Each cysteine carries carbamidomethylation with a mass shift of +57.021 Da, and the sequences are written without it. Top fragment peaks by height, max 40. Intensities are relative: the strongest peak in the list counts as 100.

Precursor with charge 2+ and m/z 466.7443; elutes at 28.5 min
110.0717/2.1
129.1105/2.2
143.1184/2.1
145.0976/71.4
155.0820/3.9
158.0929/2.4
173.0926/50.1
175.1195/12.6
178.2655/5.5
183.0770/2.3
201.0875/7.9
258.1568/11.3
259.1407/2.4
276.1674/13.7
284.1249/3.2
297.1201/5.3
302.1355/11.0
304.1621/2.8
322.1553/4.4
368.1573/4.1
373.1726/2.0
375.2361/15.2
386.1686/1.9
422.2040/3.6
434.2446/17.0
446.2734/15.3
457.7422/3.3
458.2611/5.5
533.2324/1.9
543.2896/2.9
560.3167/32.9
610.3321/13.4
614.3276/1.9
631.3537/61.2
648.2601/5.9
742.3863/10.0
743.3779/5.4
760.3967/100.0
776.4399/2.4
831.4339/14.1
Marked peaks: 175.1195 (y1); 276.1674 (y2); 375.2361 (y3); 446.2734 (y4); 560.3167 (y5); 631.3537 (y6); 760.3967 (y7); 831.4339 (y8); 173.0926 (b2); 302.1355 (b3); 373.1726 (b4); 158.0929 (y1-NH3); 258.1568 (y2-H2O); 259.1407 (y2-NH3); 543.2896 (y5-NH3); 614.3276 (y6-NH3); 742.3863 (y7-H2O); 155.0820 (b2-H2O); 284.1249 (b3-H2O); 145.0976 (a2); 457.7422 (parent-H2O^2); 183.0770 (int. AE-H2O); 201.0875 (int. AE); 386.1686 (int. AEAN)
Best match: TAEANAVTR
Conf.: 0.99
Modifications: none; Error: +1.9 ppm; Matched intensity: 84%; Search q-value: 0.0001; From protein: Xylose transport system permease protein XylH (xylH, Q2K5E7); Residues: 65-73; Taxon: Rhizobium etli; Neutral mass: 931.474 Da; Residues whose order the peaks leave open: none

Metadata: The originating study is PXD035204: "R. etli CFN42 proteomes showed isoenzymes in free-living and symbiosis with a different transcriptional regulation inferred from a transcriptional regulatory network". This sample is of Rhizobium etli CFN 42 origin. Experimental condition: strain: CFN42; material: free-living cells; setting: free-living culture; time: 6 h growth; medium: minimal medium with ammonium chloride and succinate. Proteolysis was carried out with trypsin. Setup: LTQ, HCD.